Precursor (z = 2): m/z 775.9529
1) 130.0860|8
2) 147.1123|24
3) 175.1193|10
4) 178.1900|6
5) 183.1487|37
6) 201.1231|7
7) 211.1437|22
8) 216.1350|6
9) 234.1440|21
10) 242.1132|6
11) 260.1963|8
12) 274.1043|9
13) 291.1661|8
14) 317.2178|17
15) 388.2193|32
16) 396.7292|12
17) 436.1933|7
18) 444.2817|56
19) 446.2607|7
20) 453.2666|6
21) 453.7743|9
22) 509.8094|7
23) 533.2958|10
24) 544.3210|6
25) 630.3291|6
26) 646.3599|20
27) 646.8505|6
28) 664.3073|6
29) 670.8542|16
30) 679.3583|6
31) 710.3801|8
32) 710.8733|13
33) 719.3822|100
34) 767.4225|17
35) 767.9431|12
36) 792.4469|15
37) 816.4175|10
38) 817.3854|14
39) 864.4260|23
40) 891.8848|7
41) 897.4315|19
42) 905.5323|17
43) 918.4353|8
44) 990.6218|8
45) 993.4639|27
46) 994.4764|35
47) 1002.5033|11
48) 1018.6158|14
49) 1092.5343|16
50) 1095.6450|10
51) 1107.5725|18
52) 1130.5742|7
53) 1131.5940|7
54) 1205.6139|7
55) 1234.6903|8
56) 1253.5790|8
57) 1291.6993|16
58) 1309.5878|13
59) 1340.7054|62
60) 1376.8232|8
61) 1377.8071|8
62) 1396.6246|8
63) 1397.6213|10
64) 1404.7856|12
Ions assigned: 130.09 [y1-NH3], 147.11 [y1], 260.20 [y2], 274.10 [internal-SEG], 317.22 [y3], 388.22 [b7-NH3++], 396.73 [b7++], 446.26 [y4], 453.27 [b8++], 509.81 [b9++], 533.30 [y5], 544.32 [b10-H2O++], 646.36 [b12++], 679.36 [b6], 792.45 [b7], 905.53 [b8], 990.62 [a9], 1018.62 [b9], 1234.69 [b11], 1291.70 [b12], 1404.79 [b13]
Proposed sequence: RVHNATLILSEGLK
Estimated probability: 99%
Competing matches: none
Modifications: none
Molecular formula: C68H119N21O20
Calculated monoisotopic mass: 1549.8940 Da
Error: -1.8 ppm
Share of listed intensity explained: 27%
Backbone bonds with an ion: 8 of 13
Protein match: Glycine dehydrogenase (decarboxylating), mitochondrial (GLDC, P23378)
Residues: 410-423
Species: Homo sapiens
Order not fixed by the main ion series: R1-T6
Probably co-isolated: GPSGC(cam)VESLEVTC(cam)R/2 at m/z 775.85, with 175.12 [y1], 242.11 [b3], 436.19 [y3], 664.31 [y5], 864.43 [y7], 993.46 [y8], 1092.53 [y9], 1309.59 [y11], 1396.62 [y12]

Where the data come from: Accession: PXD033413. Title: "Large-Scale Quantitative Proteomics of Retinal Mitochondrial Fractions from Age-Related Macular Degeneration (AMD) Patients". Sample origin: Homo sapiens. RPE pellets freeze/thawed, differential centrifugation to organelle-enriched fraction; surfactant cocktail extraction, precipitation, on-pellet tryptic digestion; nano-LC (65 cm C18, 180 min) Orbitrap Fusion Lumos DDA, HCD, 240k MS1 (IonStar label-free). The sample: material: retinal pigment epithelium, organelle-enriched fraction; clinical group: early AMD (Minnesota Grading System stage 2). Cleavage enzyme: trypsin. Spectrometer: Orbitrap Fusion Lumos.